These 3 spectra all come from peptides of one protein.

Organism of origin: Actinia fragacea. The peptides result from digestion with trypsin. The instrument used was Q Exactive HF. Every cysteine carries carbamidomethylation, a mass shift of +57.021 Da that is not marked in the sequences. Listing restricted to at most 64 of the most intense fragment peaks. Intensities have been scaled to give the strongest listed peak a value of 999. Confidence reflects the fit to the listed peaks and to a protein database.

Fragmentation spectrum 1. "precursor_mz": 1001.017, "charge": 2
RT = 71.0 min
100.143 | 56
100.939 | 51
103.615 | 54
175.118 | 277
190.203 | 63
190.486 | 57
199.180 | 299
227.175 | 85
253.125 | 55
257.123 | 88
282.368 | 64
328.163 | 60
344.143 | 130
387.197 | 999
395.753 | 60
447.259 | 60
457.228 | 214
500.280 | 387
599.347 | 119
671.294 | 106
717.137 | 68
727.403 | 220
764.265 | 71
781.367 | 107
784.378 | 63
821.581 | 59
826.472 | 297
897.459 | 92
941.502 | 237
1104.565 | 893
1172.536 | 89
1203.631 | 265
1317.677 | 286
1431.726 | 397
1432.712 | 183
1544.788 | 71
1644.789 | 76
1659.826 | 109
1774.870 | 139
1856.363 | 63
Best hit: LIDDLNNVYDVQVIPDR
Confidence in the match: 99%
What each peak is:
  175.118 y1
  387.197 y3
  500.280 y4
  599.347 y5
  727.403 y6
  826.472 y7
  941.502 y8
  1104.565 y9
  1203.631 y10
  1317.677 y11
  1431.726 y12
  1544.788 y13
  1659.826 y14
  1774.870 y15
  227.175 b2
  457.228 b4
  897.459 b8
  781.367 b7-NH3
  199.180 a2
  328.163 NNV internal
  344.143 IDD internal

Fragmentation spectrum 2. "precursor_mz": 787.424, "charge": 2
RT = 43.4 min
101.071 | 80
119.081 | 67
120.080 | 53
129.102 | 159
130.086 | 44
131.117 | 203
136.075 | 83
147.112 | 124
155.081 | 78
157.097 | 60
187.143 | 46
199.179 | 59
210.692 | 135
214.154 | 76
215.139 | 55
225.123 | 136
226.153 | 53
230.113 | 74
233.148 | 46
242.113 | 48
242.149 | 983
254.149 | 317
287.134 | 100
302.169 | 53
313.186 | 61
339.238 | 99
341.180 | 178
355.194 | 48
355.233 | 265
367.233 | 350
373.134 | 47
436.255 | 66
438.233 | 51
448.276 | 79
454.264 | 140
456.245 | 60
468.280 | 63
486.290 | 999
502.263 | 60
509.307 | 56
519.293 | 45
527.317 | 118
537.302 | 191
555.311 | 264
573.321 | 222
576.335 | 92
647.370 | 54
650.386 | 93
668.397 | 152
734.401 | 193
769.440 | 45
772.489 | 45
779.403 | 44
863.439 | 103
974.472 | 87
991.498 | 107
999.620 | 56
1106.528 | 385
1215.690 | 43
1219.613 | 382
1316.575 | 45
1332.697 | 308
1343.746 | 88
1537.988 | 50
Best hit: LQILDQESAQSTLK
Confidence in the match: 99%
What each peak is:
  147.112 y1
  448.276 y4
  576.335 y5
  647.370 y6
  734.401 y7
  863.439 y8
  991.498 y9
  1106.528 y10
  1219.613 y11
  1332.697 y12
  242.149 b2
  355.233 b3
  129.102 y1-H2O
  130.086 y1-NH3
  974.472 y9-NH3
  225.123 b2-NH3
  214.154 a2
  287.134 SAQ internal
  302.169 STL internal
  373.134 DQE internal
  101.071 imm(Q)

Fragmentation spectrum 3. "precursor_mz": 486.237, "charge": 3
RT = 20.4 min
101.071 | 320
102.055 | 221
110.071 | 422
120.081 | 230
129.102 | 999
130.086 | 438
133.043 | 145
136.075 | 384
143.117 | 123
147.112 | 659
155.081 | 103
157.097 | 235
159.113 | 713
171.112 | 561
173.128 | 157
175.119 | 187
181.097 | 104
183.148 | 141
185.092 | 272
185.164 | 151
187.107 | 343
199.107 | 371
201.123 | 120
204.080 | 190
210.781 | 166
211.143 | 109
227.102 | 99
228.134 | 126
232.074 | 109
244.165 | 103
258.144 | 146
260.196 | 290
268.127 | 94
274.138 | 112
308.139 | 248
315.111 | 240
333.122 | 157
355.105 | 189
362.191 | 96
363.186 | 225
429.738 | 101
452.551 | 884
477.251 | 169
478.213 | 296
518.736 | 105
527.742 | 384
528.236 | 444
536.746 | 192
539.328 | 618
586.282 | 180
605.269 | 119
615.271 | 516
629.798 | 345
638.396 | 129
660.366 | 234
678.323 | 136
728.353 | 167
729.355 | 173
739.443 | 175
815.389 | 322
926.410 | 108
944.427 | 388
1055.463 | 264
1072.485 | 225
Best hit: TPSVQESLHDSEK
Confidence in the match: 99%
What each peak is:
  147.112 y1
  363.186 y3
  478.213 y4
  615.271 y5
  308.139 y5²⁺
  728.353 y6
  815.389 y7
  944.427 y8
  1072.485 y9
  536.746 y9²⁺
  586.282 y10²⁺
  629.798 y11²⁺
  678.323 y12²⁺
  452.551 y12³⁺
  199.107 b2
  129.102 y1-H2O
  130.086 y1-NH3
  926.410 y8-H2O
  1055.463 y9-NH3
  527.742 y9-H2O²⁺
  528.236 y9-NH3²⁺
  181.097 b2-H2O
  268.127 b3-H2O
  171.112 a2
  258.144 a3
  157.097 PS-CO internal
  159.113 SV-CO internal
  173.128 SL-CO internal
  185.092 PS internal
  187.107 SV internal
  201.123 SL internal
  228.134 VQ internal
  101.071 imm(Q)
  102.055 imm(E)
  110.071 imm(H)

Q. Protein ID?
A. Nesprin-1-like (LOC116308019, A0A6P8J3K3, Actinia tenebrosa).